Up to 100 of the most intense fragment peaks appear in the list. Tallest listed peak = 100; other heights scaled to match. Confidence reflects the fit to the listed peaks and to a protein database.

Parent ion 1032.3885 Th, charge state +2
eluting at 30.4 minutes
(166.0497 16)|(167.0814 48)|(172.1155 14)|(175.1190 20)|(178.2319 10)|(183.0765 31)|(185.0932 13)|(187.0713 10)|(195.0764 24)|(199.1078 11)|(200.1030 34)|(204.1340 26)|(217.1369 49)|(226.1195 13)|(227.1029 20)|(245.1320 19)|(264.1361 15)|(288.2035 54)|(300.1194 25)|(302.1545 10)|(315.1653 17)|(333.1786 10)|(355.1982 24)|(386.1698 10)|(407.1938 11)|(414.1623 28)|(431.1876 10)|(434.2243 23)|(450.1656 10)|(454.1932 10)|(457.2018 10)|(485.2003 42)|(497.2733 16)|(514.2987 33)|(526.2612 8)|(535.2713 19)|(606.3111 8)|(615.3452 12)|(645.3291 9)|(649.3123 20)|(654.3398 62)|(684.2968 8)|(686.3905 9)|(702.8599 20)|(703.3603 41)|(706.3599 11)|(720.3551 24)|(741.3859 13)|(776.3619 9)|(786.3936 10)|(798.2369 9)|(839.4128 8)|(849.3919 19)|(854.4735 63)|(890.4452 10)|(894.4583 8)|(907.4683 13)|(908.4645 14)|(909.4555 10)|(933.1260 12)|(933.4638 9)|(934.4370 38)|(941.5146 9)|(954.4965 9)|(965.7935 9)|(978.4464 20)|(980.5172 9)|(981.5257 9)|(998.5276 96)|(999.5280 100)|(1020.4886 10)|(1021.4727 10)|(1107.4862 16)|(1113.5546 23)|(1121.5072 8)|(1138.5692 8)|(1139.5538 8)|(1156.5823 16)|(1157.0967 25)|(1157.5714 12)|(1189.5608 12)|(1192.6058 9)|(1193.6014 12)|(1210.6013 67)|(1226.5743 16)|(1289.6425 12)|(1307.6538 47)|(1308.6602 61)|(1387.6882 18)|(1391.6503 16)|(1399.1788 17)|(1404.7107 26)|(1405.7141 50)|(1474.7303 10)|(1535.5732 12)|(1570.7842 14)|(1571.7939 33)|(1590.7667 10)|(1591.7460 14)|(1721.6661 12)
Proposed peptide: MLGEDS(ph)DEEEEANTTEGK
Confidence in the match: 0.90
Lower-ranked matches: none
Modifications: phosphorylation on S6
Theoretical neutral mass: 2062.7562 Da
Order not shown by the fragments: M1-L2, D5-E8, G17-K18
Peak annotations:
y2 204.1340
a2 217.1369
b2 245.1320
b3 302.1545
y3-H2O 315.1653
y3 333.1786
b4 431.1876
y4 434.2243
y5 535.2713
y6 649.3123
y7 720.3551
y8 849.3919
y9 978.4464
y10 1107.4862
y14-H3PO4 1535.5732
y16-H3PO4 1721.6661

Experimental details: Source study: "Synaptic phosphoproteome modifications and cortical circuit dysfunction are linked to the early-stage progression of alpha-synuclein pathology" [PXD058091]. This one is from Mus musculus. Conditions of this sample: strain: C57; material: sensorimotor cortex homogenate; treatment: monomeric alpha-synuclein (control); time: 3 months post-injection; extract: phosphopeptide enrichment (PolyMAC). The peptides result from digestion with trypsin. The peptide ions were fragmented by HCD; the mass spectrometer was Orbitrap Fusion Lumos.